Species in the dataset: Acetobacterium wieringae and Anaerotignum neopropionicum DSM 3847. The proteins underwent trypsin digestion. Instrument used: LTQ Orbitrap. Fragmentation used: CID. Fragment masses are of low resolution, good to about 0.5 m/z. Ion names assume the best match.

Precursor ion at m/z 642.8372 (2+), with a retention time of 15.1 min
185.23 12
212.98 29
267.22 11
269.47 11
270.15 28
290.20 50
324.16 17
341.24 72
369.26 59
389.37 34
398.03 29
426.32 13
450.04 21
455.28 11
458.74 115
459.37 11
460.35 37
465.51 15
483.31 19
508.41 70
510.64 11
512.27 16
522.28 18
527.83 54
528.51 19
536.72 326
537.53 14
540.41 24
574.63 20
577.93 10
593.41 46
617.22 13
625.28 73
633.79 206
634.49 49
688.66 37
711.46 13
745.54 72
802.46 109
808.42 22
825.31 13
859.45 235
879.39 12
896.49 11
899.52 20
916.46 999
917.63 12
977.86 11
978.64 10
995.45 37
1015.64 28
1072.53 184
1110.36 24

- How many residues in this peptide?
  14 residues in total.

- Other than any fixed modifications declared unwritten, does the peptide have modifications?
  No modifications to list.

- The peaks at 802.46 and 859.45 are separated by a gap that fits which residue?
  Taking the difference yields 56.99, in agreement with glycine (G), residue mass 57.02.

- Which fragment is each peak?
  290.20 is y2+ +DR, 389.37 is y3+ +V, 460.35 is y4+ +A, 745.54 is y7+ +GNN, 802.46 is y8+ +G, 859.45 is y9+ +G, 916.46 is y10+ +G, 458.74 is y10++, 1015.64 is y11+ +V, 508.41 is y11++, 1072.53 is y12+ +G, 536.72 is y12++, 593.41 is y13++ +I, 270.15 is b3+ +VIG, 369.26 is b4+ +V, 540.41 is b7+ +GGG, 995.45 is b12+, 899.52 is y10-NH3+, 527.83 is y12-H2O++, 808.42 is b10-NH3+, 341.24 is a4+, 633.79 is p-H2O++, 917.63 is y10+ iso1

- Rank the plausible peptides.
  1) VIGVGGGGNNAVDR (very strong, 99%)

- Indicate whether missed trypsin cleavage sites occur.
  None.

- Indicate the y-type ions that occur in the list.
  y2, y3, y4, y7, y8, y9, y10, y11, y12 and y13.

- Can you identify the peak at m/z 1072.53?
  The peak at m/z 1072.53 is the ion y12+, which here means the last 12 residues (GVGGGGNNAVDR), charge 1+.